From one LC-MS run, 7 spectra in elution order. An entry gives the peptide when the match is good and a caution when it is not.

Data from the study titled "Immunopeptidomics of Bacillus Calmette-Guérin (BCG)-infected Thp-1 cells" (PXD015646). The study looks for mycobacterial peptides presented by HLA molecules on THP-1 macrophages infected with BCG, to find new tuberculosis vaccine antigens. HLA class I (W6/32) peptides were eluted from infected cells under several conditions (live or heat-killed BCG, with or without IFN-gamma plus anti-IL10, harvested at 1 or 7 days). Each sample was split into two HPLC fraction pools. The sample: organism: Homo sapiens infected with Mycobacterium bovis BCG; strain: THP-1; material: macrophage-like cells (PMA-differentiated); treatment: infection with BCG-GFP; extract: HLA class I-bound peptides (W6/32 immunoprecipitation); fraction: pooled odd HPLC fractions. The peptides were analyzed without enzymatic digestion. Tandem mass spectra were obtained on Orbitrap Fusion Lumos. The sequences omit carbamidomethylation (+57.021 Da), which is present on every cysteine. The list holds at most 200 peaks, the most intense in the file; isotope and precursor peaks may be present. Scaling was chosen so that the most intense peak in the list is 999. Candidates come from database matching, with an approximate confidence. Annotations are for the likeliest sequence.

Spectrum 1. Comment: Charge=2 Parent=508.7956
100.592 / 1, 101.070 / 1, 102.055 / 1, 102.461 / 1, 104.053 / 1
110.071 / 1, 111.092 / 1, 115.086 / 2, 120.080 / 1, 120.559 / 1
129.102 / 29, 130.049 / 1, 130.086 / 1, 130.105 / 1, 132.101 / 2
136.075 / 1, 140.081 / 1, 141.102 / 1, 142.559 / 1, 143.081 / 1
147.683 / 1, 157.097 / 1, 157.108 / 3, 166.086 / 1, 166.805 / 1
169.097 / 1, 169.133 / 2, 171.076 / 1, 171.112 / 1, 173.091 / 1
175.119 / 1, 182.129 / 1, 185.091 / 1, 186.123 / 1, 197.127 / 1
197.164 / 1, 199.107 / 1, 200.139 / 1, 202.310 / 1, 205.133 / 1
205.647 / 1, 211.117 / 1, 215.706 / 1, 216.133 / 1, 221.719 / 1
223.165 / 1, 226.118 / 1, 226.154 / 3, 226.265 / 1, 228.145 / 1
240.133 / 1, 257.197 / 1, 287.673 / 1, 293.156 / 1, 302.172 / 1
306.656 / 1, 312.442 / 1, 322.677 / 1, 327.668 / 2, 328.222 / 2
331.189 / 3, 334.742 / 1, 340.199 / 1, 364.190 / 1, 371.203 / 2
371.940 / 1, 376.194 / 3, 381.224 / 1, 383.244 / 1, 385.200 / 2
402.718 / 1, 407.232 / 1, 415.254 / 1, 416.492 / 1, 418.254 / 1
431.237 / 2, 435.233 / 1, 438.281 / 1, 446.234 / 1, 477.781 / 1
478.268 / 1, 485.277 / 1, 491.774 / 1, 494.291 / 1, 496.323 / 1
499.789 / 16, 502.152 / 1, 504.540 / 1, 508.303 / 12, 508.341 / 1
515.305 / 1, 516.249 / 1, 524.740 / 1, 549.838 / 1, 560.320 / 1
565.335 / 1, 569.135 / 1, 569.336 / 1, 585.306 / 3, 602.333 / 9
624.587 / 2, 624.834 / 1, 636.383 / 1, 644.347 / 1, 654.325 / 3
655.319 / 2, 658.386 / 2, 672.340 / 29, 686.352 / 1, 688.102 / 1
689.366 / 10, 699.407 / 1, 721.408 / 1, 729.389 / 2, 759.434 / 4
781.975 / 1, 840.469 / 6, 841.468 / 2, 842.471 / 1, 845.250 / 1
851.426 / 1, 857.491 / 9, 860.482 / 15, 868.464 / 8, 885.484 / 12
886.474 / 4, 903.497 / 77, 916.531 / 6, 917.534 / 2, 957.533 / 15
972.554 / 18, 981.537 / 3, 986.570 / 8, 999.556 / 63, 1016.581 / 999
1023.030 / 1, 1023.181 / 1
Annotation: 132.101 y_1, 328.222 y_3, 415.254 y_4, 658.386 y_6, 759.434 y_7, 860.482 y_8, 446.234 b_4, 602.333 b_5, 689.366 b_6, 885.484 b_8, 585.306 b_5-NH3, 293.156 b_5-NH3(2+), 672.340 b_6-NH3, 385.200 b_7-NH3(2+), 868.464 b_8-NH3, 857.491 a_8, 499.789 p-H2O(2+), 1016.581 p
Best hit: RTTSRSPVL [very likely, 90%]

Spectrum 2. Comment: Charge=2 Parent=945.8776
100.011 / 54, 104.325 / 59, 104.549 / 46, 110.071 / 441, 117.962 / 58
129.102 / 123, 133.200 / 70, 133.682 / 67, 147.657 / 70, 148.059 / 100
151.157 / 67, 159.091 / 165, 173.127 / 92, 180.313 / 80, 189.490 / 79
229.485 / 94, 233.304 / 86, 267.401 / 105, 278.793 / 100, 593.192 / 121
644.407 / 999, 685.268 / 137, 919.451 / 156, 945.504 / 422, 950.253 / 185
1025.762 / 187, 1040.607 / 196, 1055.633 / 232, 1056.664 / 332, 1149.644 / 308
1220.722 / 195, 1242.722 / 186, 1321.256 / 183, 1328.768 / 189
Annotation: no ion series assigned
Best hit: unassigned

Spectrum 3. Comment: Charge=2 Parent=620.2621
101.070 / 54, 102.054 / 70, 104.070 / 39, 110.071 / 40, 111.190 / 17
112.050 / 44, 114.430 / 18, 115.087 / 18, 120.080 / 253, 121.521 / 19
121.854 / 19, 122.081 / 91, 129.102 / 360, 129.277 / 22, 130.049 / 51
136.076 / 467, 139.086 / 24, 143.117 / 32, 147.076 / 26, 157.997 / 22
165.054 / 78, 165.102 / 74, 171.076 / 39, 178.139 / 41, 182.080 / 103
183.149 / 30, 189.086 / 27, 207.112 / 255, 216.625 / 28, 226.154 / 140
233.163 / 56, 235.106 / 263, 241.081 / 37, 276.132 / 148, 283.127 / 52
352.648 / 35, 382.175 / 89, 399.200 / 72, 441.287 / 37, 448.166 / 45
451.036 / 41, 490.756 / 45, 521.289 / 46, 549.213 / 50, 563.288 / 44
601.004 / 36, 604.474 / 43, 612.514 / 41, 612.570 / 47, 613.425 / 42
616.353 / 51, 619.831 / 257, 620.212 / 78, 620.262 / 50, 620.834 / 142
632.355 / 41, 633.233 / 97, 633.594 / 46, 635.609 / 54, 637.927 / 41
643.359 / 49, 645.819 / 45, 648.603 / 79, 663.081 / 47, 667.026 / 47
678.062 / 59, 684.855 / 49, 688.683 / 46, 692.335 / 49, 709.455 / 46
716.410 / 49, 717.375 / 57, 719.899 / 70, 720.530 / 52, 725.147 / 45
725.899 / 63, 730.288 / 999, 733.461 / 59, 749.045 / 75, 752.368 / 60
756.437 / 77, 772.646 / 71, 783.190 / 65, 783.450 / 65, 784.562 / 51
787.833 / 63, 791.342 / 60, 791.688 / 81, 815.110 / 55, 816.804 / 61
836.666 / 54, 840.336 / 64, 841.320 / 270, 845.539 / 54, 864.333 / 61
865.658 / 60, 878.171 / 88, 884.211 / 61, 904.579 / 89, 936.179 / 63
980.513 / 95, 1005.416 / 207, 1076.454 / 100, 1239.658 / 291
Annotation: no ion series assigned
Best hit: unknown

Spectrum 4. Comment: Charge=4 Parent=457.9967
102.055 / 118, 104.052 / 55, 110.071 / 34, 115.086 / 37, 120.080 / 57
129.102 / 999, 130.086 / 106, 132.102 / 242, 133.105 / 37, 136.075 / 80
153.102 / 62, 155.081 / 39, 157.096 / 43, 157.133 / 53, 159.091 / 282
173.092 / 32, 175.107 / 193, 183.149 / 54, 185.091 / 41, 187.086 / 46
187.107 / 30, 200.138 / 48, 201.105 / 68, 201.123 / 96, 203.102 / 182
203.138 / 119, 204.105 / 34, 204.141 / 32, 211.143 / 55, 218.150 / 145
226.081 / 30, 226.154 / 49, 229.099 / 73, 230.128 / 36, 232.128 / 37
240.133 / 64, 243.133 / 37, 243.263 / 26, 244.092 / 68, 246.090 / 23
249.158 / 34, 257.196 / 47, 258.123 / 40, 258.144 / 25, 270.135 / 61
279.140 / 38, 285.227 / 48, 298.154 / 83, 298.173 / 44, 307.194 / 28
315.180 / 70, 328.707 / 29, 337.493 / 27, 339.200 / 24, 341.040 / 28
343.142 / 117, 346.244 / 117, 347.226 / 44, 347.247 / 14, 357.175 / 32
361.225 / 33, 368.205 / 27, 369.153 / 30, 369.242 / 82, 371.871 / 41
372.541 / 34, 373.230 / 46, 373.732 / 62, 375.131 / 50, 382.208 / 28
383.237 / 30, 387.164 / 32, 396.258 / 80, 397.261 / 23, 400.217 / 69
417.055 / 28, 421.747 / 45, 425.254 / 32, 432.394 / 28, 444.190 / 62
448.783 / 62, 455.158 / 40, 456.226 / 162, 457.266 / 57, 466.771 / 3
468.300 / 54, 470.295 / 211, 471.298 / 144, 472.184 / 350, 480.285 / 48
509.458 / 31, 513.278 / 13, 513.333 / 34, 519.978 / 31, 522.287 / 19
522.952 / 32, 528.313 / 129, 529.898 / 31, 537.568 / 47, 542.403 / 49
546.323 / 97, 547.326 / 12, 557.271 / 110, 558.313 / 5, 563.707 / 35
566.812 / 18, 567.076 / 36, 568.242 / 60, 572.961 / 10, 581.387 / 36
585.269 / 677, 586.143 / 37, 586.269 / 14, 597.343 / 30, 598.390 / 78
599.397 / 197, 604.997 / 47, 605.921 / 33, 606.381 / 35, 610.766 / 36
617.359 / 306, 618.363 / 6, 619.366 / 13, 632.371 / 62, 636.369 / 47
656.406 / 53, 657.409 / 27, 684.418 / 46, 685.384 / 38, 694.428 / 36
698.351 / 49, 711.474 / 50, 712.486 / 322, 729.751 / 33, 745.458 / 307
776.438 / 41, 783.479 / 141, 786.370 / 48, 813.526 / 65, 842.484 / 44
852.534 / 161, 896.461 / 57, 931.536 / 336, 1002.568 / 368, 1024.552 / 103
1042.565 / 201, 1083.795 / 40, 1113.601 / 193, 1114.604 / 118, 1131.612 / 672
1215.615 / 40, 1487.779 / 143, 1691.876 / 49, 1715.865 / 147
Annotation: 218.150 y_2, 346.244 y_3, 546.323 y_5, 617.359 y_6, 745.458 y_7, 373.230 y_7(2+), 249.158 y_7(3+), 931.536 y_8, 1002.568 y_9, 1131.612 y_10, 1487.779 y_13, 1715.865 y_15, 211.143 b_2, 456.226 b_4, 585.269 b_5, 698.351 b_6, 200.138 y_2-H2O, 201.123 y_2-NH3, 528.313 y_5-H2O, 1113.601 y_10-H2O, 568.242 b_5-NH3, 183.149 a_2, 557.271 a_5, 343.142 int PMN, 357.175 int NEI, 369.153 int EAW-H2O, 375.131 int MNE, 387.164 int EAW, 400.217 int KAAE, 472.184 int PMNE, 102.055 immonium E, 104.052 immonium M, 159.091 immonium W, 347.247 y_3 iso1, 547.326 y_5 iso1, 586.269 b_5 iso1, 618.363 y_6 iso1, 1114.604 y_10-H2O iso1
Best hit: LPMNEIEAWKAAEKKA [near certain, 99%]

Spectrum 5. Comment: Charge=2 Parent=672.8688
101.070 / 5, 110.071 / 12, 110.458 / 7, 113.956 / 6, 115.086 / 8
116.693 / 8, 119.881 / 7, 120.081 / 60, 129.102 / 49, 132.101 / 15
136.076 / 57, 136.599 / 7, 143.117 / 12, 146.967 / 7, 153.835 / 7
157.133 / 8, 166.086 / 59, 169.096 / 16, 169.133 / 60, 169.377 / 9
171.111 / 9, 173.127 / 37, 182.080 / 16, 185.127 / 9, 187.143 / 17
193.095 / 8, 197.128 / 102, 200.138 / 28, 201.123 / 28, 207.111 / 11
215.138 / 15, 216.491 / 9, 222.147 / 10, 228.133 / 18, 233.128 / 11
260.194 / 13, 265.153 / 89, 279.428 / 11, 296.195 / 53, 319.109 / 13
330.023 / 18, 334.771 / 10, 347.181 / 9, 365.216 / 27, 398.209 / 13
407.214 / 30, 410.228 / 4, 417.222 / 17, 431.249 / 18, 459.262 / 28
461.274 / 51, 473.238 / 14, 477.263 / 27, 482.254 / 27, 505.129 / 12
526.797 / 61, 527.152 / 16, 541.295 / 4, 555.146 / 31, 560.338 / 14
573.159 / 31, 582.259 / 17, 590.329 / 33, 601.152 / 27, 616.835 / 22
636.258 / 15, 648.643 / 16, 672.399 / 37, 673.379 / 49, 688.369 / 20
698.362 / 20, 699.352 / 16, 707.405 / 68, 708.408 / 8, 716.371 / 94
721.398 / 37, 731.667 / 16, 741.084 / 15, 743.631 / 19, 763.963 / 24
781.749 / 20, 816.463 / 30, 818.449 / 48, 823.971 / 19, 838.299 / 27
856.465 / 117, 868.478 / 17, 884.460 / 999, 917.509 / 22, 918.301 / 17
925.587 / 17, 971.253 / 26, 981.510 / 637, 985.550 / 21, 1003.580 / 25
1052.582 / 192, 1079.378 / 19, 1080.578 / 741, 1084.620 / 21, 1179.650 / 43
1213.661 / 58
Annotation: 166.086 y_1, 265.153 y_2, 461.274 y_4, 1084.620 y_10, 417.222 b_3, 716.371 b_6, 407.214 b_7(2+), 884.460 b_8, 981.510 b_9, 1080.578 b_10, 1179.650 b_11, 590.329 b_11(2+), 698.362 b_6-H2O, 398.209 b_7-H2O(2+), 482.254 b_9-H2O(2+), 233.128 a_2, 856.465 a_8, 1052.582 a_10, 169.096 int PA, 169.133 int PV-CO, 197.128 int PV, 296.195 int PVV, 365.216 int PAPV, 120.081 immonium F, 136.076 immonium Y
Best hit: YPRPTTPAPVVF [very likely, 95%]

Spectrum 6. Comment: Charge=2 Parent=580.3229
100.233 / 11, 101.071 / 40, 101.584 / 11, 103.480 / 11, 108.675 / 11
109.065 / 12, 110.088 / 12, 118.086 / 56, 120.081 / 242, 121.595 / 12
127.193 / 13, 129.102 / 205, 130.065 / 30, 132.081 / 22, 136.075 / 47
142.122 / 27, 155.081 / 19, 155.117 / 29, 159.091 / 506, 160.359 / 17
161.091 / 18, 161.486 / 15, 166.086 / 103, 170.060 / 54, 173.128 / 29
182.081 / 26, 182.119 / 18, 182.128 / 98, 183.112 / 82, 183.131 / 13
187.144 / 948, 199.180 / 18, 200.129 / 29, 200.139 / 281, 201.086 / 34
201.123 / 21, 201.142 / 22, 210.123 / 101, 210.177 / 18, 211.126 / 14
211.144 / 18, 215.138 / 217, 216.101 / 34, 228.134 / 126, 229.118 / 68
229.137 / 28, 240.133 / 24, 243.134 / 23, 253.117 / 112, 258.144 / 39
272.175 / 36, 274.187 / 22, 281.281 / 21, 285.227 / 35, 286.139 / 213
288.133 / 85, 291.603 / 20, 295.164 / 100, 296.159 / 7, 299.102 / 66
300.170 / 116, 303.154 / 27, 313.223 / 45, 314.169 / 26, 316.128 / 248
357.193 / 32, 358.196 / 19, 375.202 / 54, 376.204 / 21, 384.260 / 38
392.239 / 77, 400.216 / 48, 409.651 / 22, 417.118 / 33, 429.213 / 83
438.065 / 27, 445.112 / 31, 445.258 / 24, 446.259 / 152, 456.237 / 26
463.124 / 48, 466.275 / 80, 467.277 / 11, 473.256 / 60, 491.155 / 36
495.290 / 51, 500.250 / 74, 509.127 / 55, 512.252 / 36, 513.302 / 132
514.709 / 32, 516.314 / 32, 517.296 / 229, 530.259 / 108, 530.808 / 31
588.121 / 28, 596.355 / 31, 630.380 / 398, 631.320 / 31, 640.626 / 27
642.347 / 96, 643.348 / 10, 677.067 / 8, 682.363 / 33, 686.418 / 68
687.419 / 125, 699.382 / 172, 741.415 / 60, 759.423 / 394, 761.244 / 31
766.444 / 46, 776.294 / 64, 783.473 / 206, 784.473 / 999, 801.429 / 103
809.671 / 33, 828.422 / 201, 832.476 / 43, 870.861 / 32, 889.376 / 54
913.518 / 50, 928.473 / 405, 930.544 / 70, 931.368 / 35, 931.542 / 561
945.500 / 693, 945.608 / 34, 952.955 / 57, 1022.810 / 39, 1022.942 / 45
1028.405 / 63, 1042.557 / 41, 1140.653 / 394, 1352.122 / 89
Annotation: 118.086 y_1, 446.259 y_4, 517.296 y_5, 630.380 y_6, 759.423 y_7, 945.500 y_8, 473.256 y_8(2+), 215.138 b_2, 530.259 b_4, 913.518 b_8, 1042.557 b_9, 229.118 y_2-H2O, 741.415 y_7-H2O, 928.473 y_8-NH3, 512.252 b_4-H2O, 187.144 a_2, 296.159 int EIA-H2O, 313.223 int IAK, 314.169 int EIA, 384.260 int IAKA, 400.216 int AKAE, 429.213 int LWE, 500.250 int WEIA, 159.091 immonium W
Best hit: TLWEIAKAEV [near certain, 98%]

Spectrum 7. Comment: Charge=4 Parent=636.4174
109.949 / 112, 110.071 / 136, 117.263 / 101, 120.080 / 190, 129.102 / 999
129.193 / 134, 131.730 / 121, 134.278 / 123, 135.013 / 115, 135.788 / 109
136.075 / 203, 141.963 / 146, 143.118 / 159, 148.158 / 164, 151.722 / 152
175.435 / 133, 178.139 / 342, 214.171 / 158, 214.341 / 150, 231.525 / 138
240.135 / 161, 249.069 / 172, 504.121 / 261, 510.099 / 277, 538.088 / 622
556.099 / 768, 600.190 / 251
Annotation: no ion series assigned
Best hit: not identified